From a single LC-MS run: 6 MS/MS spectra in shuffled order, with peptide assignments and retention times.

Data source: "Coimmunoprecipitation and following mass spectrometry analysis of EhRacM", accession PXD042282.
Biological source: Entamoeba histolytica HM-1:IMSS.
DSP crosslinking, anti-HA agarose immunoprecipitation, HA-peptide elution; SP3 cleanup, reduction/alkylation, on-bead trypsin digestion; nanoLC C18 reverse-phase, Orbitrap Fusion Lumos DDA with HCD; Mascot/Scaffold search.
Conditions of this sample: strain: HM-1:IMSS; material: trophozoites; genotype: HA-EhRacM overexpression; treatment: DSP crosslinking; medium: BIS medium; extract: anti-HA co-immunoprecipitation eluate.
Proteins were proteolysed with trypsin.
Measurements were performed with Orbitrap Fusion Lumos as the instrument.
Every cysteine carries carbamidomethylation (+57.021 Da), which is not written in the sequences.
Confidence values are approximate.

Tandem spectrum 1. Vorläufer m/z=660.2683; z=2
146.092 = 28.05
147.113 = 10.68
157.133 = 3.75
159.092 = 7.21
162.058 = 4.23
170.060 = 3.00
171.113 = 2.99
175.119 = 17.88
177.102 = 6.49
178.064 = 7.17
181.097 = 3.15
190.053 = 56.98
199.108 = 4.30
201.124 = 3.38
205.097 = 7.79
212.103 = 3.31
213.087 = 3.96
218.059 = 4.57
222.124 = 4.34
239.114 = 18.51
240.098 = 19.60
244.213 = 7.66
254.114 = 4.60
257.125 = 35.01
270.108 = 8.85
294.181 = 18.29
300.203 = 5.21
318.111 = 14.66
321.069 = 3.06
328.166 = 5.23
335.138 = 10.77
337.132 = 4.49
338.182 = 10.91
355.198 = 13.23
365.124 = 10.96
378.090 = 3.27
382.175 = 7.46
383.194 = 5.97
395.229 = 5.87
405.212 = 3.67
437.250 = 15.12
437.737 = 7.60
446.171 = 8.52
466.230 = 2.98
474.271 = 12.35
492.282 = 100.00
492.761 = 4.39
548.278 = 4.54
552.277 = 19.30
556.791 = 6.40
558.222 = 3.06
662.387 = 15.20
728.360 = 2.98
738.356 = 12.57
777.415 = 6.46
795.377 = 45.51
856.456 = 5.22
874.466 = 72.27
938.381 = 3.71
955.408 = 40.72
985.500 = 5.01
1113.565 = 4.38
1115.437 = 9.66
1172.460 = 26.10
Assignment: FGCCGWDVYR (0.99)
Labelled peaks:
146.092 = 28.05 [n/a]
147.113 = 10.68 [n/a]
157.133 = 3.75 [n/a]
159.092 = 7.21 [W immonium]
162.058 = 4.23 [n/a]
170.060 = 3.00 [n/a]
171.113 = 2.99 [n/a]
175.119 = 17.88 [y1]
177.102 = 6.49 [a2]
178.064 = 7.17 [n/a]
181.097 = 3.15 [n/a]
190.053 = 56.98 [n/a]
199.108 = 4.30 [n/a]
201.124 = 3.38 [n/a]
205.097 = 7.79 [b2]
212.103 = 3.31 [n/a]
213.087 = 3.96 [n/a]
218.059 = 4.57 [n/a]
222.124 = 4.34 [n/a]
239.114 = 18.51 [n/a]
240.098 = 19.60 [n/a]
244.213 = 7.66 [n/a]
254.114 = 4.60 [n/a]
257.125 = 35.01 [n/a]
270.108 = 8.85 [n/a]
294.181 = 18.29 [n/a]
300.203 = 5.21 [n/a]
318.111 = 14.66 [n/a]
321.069 = 3.06 [n/a]
328.166 = 5.23 [n/a]
335.138 = 10.77 [n/a]
337.132 = 4.49 [a3]
338.182 = 10.91 [y2]
355.198 = 13.23 [n/a]
365.124 = 10.96 [b3]
378.090 = 3.27 [GCC internal]
382.175 = 7.46 [n/a]
383.194 = 5.97 [n/a]
395.229 = 5.87 [n/a]
405.212 = 3.67 [n/a]
437.250 = 15.12 [y3]
437.737 = 7.60 [n/a]
446.171 = 8.52 [n/a]
466.230 = 2.98 [n/a]
474.271 = 12.35 [n/a]
492.282 = 100.00 [n/a]
492.761 = 4.39 [n/a]
548.278 = 4.54 [n/a]
552.277 = 19.30 [y4]
556.791 = 6.40 [n/a]
558.222 = 3.06 [y8^2]
662.387 = 15.20 [n/a]
728.360 = 2.98 [n/a]
738.356 = 12.57 [y5]
777.415 = 6.46 [n/a]
795.377 = 45.51 [y6]
856.456 = 5.22 [n/a]
874.466 = 72.27 [n/a]
938.381 = 3.71 [y7-17]
955.408 = 40.72 [y7]
985.500 = 5.01 [n/a]
1113.565 = 4.38 [n/a]
1115.437 = 9.66 [y8]
1172.460 = 26.10 [y9]
Elution time: 60.8 minutes

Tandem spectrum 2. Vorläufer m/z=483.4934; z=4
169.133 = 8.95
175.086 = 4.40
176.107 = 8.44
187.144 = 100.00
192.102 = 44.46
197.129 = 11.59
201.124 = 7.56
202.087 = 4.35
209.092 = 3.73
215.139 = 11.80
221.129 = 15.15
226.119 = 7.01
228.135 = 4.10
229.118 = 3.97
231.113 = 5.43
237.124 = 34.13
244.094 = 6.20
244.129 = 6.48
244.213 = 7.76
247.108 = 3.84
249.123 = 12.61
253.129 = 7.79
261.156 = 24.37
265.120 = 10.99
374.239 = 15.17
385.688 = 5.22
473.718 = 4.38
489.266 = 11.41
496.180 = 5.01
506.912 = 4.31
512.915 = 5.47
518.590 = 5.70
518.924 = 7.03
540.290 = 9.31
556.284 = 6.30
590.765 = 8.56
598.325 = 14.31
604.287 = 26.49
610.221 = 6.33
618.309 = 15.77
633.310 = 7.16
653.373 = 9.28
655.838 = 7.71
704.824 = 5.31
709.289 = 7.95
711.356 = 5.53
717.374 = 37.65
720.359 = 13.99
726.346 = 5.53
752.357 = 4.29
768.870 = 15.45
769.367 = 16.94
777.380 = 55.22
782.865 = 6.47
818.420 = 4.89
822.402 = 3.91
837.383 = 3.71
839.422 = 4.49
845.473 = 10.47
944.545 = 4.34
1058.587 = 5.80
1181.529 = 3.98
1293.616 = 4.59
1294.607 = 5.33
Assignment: YTINEDHNVKVEDINK (0.99)
Labelled peaks:
169.133 = 8.95 [n/a]
175.086 = 4.40 [n/a]
176.107 = 8.44 [n/a]
187.144 = 100.00 [TI-28 internal]
192.102 = 44.46 [n/a]
197.129 = 11.59 [TI-18 internal]
201.124 = 7.56 [VE-28 internal]
202.087 = 4.35 [n/a]
209.092 = 3.73 [n/a]
215.139 = 11.80 [TI internal]
221.129 = 15.15 [n/a]
226.119 = 7.01 [n/a]
228.135 = 4.10 [IN internal]
229.118 = 3.97 [VE internal]
231.113 = 5.43 [n/a]
237.124 = 34.13 [a2]
244.094 = 6.20 [NE internal]
244.129 = 6.48 [y2-17]
244.213 = 7.76 [n/a]
247.108 = 3.84 [b2-18]
249.123 = 12.61 [n/a]
253.129 = 7.79 [n/a]
261.156 = 24.37 [y2]
265.120 = 10.99 [b2]
374.239 = 15.17 [y3]
385.688 = 5.22 [n/a]
473.718 = 4.38 [n/a]
489.266 = 11.41 [y4]
496.180 = 5.01 [NEDH internal]
506.912 = 4.31 [n/a]
512.915 = 5.47 [n/a]
518.590 = 5.70 [y13^3]
518.924 = 7.03 [y13^3 M+1]
540.290 = 9.31 [n/a]
556.284 = 6.30 [y14^3]
590.765 = 8.56 [n/a]
598.325 = 14.31 [y10^2]
604.287 = 26.49 [n/a]
610.221 = 6.33 [n/a]
618.309 = 15.77 [y5]
633.310 = 7.16 [n/a]
653.373 = 9.28 [n/a]
655.838 = 7.71 [y11^2]
704.824 = 5.31 [n/a]
709.289 = 7.95 [n/a]
711.356 = 5.53 [y12-18^2]
717.374 = 37.65 [y6]
720.359 = 13.99 [y12^2]
726.346 = 5.53 [n/a]
752.357 = 4.29 [n/a]
768.870 = 15.45 [y13-17^2]
769.367 = 16.94 [y13-17^2 M+1]
777.380 = 55.22 [y13^2]
782.865 = 6.47 [n/a]
818.420 = 4.89 [n/a]
822.402 = 3.91 [n/a]
837.383 = 3.71 [n/a]
839.422 = 4.49 [n/a]
845.473 = 10.47 [y7]
944.545 = 4.34 [y8]
1058.587 = 5.80 [y9]
1181.529 = 3.98 [n/a]
1293.616 = 4.59 [n/a]
1294.607 = 5.33 [n/a]
Elution time: 41.1 minutes

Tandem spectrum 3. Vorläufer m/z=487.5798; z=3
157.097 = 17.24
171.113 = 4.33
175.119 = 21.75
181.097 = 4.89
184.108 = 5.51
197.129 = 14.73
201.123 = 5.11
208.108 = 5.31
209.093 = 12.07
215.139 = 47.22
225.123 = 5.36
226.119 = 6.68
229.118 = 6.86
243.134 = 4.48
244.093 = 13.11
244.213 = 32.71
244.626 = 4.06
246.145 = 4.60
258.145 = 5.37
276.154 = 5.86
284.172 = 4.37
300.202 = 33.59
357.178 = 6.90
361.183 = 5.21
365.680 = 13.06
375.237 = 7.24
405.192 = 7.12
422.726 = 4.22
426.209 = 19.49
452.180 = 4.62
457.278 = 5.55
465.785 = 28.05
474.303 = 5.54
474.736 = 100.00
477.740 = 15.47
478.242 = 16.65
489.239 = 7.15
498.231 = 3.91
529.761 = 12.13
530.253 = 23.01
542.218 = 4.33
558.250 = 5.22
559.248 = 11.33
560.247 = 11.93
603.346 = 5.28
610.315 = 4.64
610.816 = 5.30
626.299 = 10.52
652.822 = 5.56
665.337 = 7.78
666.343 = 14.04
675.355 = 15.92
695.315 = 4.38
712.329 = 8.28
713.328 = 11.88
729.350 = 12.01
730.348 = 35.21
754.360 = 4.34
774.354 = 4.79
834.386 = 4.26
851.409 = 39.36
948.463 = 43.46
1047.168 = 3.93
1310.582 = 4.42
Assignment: GVIDQPPQHQGER (0.99)
Labelled peaks:
157.097 = 17.24 [b2]
171.113 = 4.33 [n/a]
175.119 = 21.75 [y1]
181.097 = 4.89 [y3^2]
184.108 = 5.51 [n/a]
197.129 = 14.73 [n/a]
201.123 = 5.11 [ID-28 internal]
208.108 = 5.31 [n/a]
209.093 = 12.07 [n/a]
215.139 = 47.22 [n/a]
225.123 = 5.36 [n/a]
226.119 = 6.68 [QP internal]
229.118 = 6.86 [ID internal]
243.134 = 4.48 [n/a]
244.093 = 13.11 [DQ internal]
244.213 = 32.71 [n/a]
244.626 = 4.06 [n/a]
246.145 = 4.60 [n/a]
258.145 = 5.37 [n/a]
276.154 = 5.86 [n/a]
284.172 = 4.37 [n/a]
300.202 = 33.59 [n/a]
357.178 = 6.90 [IDQ internal]
361.183 = 5.21 [y3]
365.680 = 13.06 [n/a]
375.237 = 7.24 [n/a]
405.192 = 7.12 [n/a]
422.726 = 4.22 [n/a]
426.209 = 19.49 [y7^2]
452.180 = 4.62 [n/a]
457.278 = 5.55 [n/a]
465.785 = 28.05 [n/a]
474.303 = 5.54 [n/a]
474.736 = 100.00 [y8^2]
477.740 = 15.47 [b9-18^2]
478.242 = 16.65 [b9-18^2 M+1]
489.239 = 7.15 [y4]
498.231 = 3.91 [n/a]
529.761 = 12.13 [y9-18^2]
530.253 = 23.01 [y9-17^2]
542.218 = 4.33 [n/a]
558.250 = 5.22 [n/a]
559.248 = 11.33 [n/a]
560.247 = 11.93 [n/a]
603.346 = 5.28 [n/a]
610.315 = 4.64 [b6]
610.816 = 5.30 [n/a]
626.299 = 10.52 [y5]
652.822 = 5.56 [y11^2]
665.337 = 7.78 [n/a]
666.343 = 14.04 [n/a]
675.355 = 15.92 [n/a]
695.315 = 4.38 [n/a]
712.329 = 8.28 [n/a]
713.328 = 11.88 [n/a]
729.350 = 12.01 [n/a]
730.348 = 35.21 [n/a]
754.360 = 4.34 [y6]
774.354 = 4.79 [n/a]
834.386 = 4.26 [y7-17]
851.409 = 39.36 [y7]
948.463 = 43.46 [y8]
1047.168 = 3.93 [n/a]
1310.582 = 4.42 [n/a]
Elution time: 27.8 minutes

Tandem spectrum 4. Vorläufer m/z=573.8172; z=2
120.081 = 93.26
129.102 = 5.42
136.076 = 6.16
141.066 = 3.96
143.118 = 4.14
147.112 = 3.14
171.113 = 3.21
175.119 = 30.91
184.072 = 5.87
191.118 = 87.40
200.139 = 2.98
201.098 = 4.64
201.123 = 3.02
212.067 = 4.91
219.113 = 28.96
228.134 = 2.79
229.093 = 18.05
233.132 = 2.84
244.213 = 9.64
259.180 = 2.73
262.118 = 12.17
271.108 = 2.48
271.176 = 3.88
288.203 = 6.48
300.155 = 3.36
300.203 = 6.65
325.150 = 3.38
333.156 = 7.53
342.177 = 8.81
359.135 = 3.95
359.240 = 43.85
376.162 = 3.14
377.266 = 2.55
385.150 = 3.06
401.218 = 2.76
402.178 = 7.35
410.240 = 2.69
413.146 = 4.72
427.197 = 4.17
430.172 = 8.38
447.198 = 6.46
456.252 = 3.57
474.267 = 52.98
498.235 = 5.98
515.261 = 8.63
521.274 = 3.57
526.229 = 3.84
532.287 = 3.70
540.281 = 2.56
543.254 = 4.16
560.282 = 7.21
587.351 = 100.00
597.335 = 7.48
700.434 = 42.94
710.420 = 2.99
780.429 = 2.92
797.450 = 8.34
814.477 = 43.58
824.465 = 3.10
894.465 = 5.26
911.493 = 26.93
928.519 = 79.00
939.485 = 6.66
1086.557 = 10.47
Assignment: AFNNLLDAIR (0.99)
Labelled peaks:
120.081 = 93.26 [F immonium]
129.102 = 5.42 [n/a]
136.076 = 6.16 [n/a]
141.066 = 3.96 [n/a]
143.118 = 4.14 [n/a]
147.112 = 3.14 [n/a]
171.113 = 3.21 [n/a]
175.119 = 30.91 [y1]
184.072 = 5.87 [n/a]
191.118 = 87.40 [a2]
200.139 = 2.98 [NL-28 internal]
201.098 = 4.64 [NN-28 internal]
201.123 = 3.02 [n/a]
212.067 = 4.91 [n/a]
219.113 = 28.96 [b2]
228.134 = 2.79 [NL internal]
229.093 = 18.05 [NN internal]
233.132 = 2.84 [n/a]
244.213 = 9.64 [n/a]
259.180 = 2.73 [n/a]
262.118 = 12.17 [FN internal]
271.108 = 2.48 [n/a]
271.176 = 3.88 [y2-17]
288.203 = 6.48 [y2]
300.155 = 3.36 [LDA internal]
300.203 = 6.65 [n/a]
325.150 = 3.38 [n/a]
333.156 = 7.53 [b3]
342.177 = 8.81 [NNL internal]
359.135 = 3.95 [n/a]
359.240 = 43.85 [y3]
376.162 = 3.14 [FNN internal]
377.266 = 2.55 [n/a]
385.150 = 3.06 [n/a]
401.218 = 2.76 [n/a]
402.178 = 7.35 [n/a]
410.240 = 2.69 [n/a]
413.146 = 4.72 [n/a]
427.197 = 4.17 [n/a]
430.172 = 8.38 [b4-17]
447.198 = 6.46 [b4]
456.252 = 3.57 [y4-18]
474.267 = 52.98 [y4]
498.235 = 5.98 [n/a]
515.261 = 8.63 [n/a]
521.274 = 3.57 [n/a]
526.229 = 3.84 [n/a]
532.287 = 3.70 [a5]
540.281 = 2.56 [n/a]
543.254 = 4.16 [b5-17]
560.282 = 7.21 [b5]
587.351 = 100.00 [y5]
597.335 = 7.48 [n/a]
700.434 = 42.94 [y6]
710.420 = 2.99 [n/a]
780.429 = 2.92 [n/a]
797.450 = 8.34 [y7-17]
814.477 = 43.58 [y7]
824.465 = 3.10 [n/a]
894.465 = 5.26 [n/a]
911.493 = 26.93 [y8-17]
928.519 = 79.00 [y8]
939.485 = 6.66 [n/a]
1086.557 = 10.47 [n/a]
Elution time: 73.0 minutes

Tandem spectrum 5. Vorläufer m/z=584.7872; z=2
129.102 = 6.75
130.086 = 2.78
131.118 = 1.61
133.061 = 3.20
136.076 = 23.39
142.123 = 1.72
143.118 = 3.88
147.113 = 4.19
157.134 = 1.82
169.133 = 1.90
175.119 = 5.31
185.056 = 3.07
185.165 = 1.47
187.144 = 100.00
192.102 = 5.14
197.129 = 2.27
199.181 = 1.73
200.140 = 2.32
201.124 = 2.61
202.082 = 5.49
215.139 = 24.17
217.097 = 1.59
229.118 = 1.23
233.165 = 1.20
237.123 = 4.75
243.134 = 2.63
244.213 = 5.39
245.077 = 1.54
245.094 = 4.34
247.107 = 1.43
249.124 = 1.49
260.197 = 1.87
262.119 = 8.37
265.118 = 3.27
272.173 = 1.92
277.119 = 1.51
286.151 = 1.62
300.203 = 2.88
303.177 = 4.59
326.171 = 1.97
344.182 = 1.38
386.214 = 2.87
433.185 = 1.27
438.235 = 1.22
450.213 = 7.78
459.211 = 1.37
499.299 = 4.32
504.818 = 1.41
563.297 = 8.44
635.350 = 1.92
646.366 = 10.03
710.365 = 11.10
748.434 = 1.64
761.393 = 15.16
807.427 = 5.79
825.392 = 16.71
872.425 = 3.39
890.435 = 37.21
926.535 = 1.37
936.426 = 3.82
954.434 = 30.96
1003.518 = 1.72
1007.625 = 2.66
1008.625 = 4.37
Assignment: TLEDFLM(ox)QR (0.99)
Labelled peaks:
129.102 = 6.75 [n/a]
130.086 = 2.78 [n/a]
131.118 = 1.61 [n/a]
133.061 = 3.20 [n/a]
136.076 = 23.39 [n/a]
142.123 = 1.72 [n/a]
143.118 = 3.88 [n/a]
147.113 = 4.19 [n/a]
157.134 = 1.82 [n/a]
169.133 = 1.90 [n/a]
175.119 = 5.31 [y1]
185.056 = 3.07 [n/a]
185.165 = 1.47 [n/a]
187.144 = 100.00 [a2]
192.102 = 5.14 [n/a]
197.129 = 2.27 [b2-18]
199.181 = 1.73 [n/a]
200.140 = 2.32 [n/a]
201.124 = 2.61 [n/a]
202.082 = 5.49 [n/a]
215.139 = 24.17 [b2]
217.097 = 1.59 [n/a]
229.118 = 1.23 [n/a]
233.165 = 1.20 [n/a]
237.123 = 4.75 [n/a]
243.134 = 2.63 [LE internal]
244.213 = 5.39 [n/a]
245.077 = 1.54 [ED internal]
245.094 = 4.34 [n/a]
247.107 = 1.43 [n/a]
249.124 = 1.49 [n/a]
260.197 = 1.87 [n/a]
262.119 = 8.37 [n/a]
265.118 = 3.27 [n/a]
272.173 = 1.92 [n/a]
277.119 = 1.51 [n/a]
286.151 = 1.62 [y2-17]
300.203 = 2.88 [n/a]
303.177 = 4.59 [y2]
326.171 = 1.97 [b3-18]
344.182 = 1.38 [b3]
386.214 = 2.87 [y3-64]
433.185 = 1.27 [y3-17]
438.235 = 1.22 [n/a]
450.213 = 7.78 [y3]
459.211 = 1.37 [b4]
499.299 = 4.32 [y4-64]
504.818 = 1.41 [n/a]
563.297 = 8.44 [y4]
635.350 = 1.92 [n/a]
646.366 = 10.03 [y5-64]
710.365 = 11.10 [y5]
748.434 = 1.64 [n/a]
761.393 = 15.16 [y6-64]
807.427 = 5.79 [n/a]
825.392 = 16.71 [y6]
872.425 = 3.39 [n/a]
890.435 = 37.21 [y7-64]
926.535 = 1.37 [n/a]
936.426 = 3.82 [y7-18]
954.434 = 30.96 [y7]
1003.518 = 1.72 [y8-64]
1007.625 = 2.66 [n/a]
1008.625 = 4.37 [n/a]
Elution time: 65.7 minutes

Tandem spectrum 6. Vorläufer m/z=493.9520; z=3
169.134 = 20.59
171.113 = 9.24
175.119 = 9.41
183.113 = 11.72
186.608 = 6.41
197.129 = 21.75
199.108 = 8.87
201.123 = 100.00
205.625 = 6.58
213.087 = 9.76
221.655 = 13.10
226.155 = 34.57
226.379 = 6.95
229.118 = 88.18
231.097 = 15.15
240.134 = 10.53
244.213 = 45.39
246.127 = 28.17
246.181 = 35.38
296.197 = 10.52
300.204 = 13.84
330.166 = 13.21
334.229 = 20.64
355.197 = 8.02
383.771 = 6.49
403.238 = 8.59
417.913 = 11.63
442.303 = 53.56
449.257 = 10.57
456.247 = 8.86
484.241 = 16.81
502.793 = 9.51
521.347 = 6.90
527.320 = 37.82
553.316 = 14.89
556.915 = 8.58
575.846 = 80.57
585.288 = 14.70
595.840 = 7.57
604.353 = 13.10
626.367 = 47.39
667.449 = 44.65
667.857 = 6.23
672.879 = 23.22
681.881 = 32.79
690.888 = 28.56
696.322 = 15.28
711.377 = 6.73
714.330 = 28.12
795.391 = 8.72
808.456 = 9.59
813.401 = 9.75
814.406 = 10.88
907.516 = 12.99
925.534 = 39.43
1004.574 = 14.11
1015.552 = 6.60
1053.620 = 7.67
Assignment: VETPKEEPKPVVK (0.99)
Labelled peaks:
169.134 = 20.59 [PV-28 internal]
171.113 = 9.24 [TP-28 internal]
175.119 = 9.41 [n/a]
183.113 = 11.72 [n/a]
186.608 = 6.41 [n/a]
197.129 = 21.75 [PV internal]
199.108 = 8.87 [TP internal]
201.123 = 100.00 [a2]
205.625 = 6.58 [n/a]
213.087 = 9.76 [ET-18 internal]
221.655 = 13.10 [y4^2]
226.155 = 34.57 [PK internal]
226.379 = 6.95 [n/a]
229.118 = 88.18 [b2]
231.097 = 15.15 [ET internal]
240.134 = 10.53 [n/a]
244.213 = 45.39 [n/a]
246.127 = 28.17 [n/a]
246.181 = 35.38 [y2]
296.197 = 10.52 [PVV internal]
300.204 = 13.84 [n/a]
330.166 = 13.21 [b3]
334.229 = 20.64 [y6^2]
355.197 = 8.02 [PKE internal]
383.771 = 6.49 [n/a]
403.238 = 8.59 [n/a]
417.913 = 11.63 [y11^3]
442.303 = 53.56 [y4]
449.257 = 10.57 [n/a]
456.247 = 8.86 [ETPK internal]
484.241 = 16.81 [PKEE internal]
502.793 = 9.51 [n/a]
521.347 = 6.90 [PKPVV internal]
527.320 = 37.82 [y9^2]
553.316 = 14.89 [n/a]
556.915 = 8.58 [n/a]
575.846 = 80.57 [y10^2]
585.288 = 14.70 [n/a]
595.840 = 7.57 [n/a]
604.353 = 13.10 [n/a]
626.367 = 47.39 [y11^2]
667.449 = 44.65 [y6]
667.857 = 6.23 [n/a]
672.879 = 23.22 [n/a]
681.881 = 32.79 [y12-18^2]
690.888 = 28.56 [y12^2]
696.322 = 15.28 [n/a]
711.377 = 6.73 [n/a]
714.330 = 28.12 [n/a]
795.391 = 8.72 [b7-18]
808.456 = 9.59 [n/a]
813.401 = 9.75 [b7]
814.406 = 10.88 [n/a]
907.516 = 12.99 [y8-18]
925.534 = 39.43 [y8]
1004.574 = 14.11 [n/a]
1015.552 = 6.60 [n/a]
1053.620 = 7.67 [y9]
Elution time: 27.8 minutes